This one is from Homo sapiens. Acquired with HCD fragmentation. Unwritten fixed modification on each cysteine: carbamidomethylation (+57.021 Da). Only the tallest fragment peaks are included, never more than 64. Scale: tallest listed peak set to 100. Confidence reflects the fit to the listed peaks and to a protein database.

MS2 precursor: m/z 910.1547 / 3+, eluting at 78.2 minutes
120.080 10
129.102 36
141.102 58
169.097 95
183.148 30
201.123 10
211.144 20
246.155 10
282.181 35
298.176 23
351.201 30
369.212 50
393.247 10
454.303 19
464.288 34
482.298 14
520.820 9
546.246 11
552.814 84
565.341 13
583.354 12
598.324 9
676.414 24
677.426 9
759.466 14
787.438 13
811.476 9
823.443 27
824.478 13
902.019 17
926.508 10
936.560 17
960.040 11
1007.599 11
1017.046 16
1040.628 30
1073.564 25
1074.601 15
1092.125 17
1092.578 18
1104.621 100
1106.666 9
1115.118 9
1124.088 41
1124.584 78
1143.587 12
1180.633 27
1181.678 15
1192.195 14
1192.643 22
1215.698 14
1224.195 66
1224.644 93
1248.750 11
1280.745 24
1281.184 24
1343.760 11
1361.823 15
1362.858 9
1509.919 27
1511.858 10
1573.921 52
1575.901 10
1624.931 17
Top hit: APISITLDDTKPDGSLPAIM[Oxidation]GFILAR
Probability: 90%
Next best: none
Modified residues: oxidation on M20 | Theoretical neutral mass: 2727.4517 Da | Precursor error: -3.5 ppm | Cleavages seen: 9 of 25 | Organism: Homo sapiens | Precursor neutral mass: 2727.442 Da | Stretches of unproven order: A1-P2, L7-L16, P17-I19, G21-L24, A25-R26
Fragment assignments: y(2) 246.155, y(6) 676.414, y(7) 823.443, y(10) 1104.621, y(10)^2 552.814, y(20)^2 1073.564, y(21)^2 1124.088, y(22)^2 1180.633, b(2) 169.097, b(3) 282.181, b(4) 369.212, b(5) 482.298, y(10)-64 1040.628, y(13)-18 1343.760, b(4)-18 351.201, b(5)-18 464.288, a(2) 141.102, a(5) 454.303, PI-28 internal 183.148, IS internal 201.123, PI internal 211.144, PIS internal 298.176, imm(F) 120.080, y(21)^2 M+1 1124.584